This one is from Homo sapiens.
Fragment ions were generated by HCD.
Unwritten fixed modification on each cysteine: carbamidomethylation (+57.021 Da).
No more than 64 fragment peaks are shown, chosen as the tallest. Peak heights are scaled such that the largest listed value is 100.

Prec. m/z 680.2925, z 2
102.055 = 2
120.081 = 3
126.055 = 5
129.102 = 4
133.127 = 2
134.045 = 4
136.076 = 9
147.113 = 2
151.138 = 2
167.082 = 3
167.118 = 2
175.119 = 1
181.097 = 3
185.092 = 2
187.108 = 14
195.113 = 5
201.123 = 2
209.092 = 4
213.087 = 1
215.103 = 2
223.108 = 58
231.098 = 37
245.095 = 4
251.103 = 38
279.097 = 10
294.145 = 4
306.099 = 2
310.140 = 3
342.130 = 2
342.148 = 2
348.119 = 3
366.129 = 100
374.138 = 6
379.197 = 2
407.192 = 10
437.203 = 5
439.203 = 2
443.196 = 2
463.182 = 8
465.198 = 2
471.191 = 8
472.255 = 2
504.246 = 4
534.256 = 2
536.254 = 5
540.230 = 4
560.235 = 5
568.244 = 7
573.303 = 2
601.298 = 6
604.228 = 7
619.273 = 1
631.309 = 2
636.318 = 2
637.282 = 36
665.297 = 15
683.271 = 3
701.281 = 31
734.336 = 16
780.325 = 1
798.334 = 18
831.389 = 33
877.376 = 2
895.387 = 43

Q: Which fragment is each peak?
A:
y1: 134.05
y2: 231.10
y5: 604.23
y6: 701.28
y7: 798.33
y8: 895.39
b2: 251.10
b3: 366.13
b4: 465.20
y2-H2O: 213.09
y3-H2O: 342.13
y5-CH4SO: 540.23
y6-CH4SO: 637.28
y6-H2O: 683.27
y7-CH4SO: 734.34
y7-H2O: 780.33
y8-CH4SO: 831.39
y8-H2O: 877.38
b3-H2O: 348.12
a2: 223.11
a4: 437.20
PP-CO internal: 167.12
DV-CO internal: 187.11
PP internal: 195.11
DV internal: 215.10
PM(+15.99) internal: 245.10
YD internal: 279.10
PPM(+15.99) internal: 342.15
PM(+15.99)E internal: 374.14
PPPM(+15.99) internal: 439.20
PPM(+15.99)E internal: 471.19
PPPPM(+15.99) internal: 536.25
PPPM(+15.99)E internal: 568.24
PPPPM(+15.99)E internal: 665.30
E immonium: 102.06
Y immonium: 136.08

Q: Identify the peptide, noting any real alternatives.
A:
1) SYDVPPPPM(+15.99)EPD - 99%

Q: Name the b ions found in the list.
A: b2, b3 and b4.

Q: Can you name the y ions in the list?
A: y1, y2, y5, y6, y7 and y8.